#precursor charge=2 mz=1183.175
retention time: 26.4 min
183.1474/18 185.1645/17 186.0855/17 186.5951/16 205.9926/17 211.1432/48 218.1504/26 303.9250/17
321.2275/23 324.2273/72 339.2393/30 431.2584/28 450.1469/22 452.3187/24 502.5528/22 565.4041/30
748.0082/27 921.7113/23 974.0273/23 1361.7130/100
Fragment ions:
ion	m/z
y2	218.1504
y4	431.2584
b3	339.2393
b4	452.3187
b5	565.4041
b3-H2O	321.2275
int(PLI)	324.2273
Proposed peptides:
- KPLIISGTNAGSLEVIQAAANVAK	speculative, 30%
- KPLIISGTNAGSIEVIQAAANVAK	speculative, 30%
These differ only by I and L, which have the same mass.
Precursor neutral mass: 2364.335 Da

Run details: Cleavage enzyme: trypsin. The fragments were produced by HCD.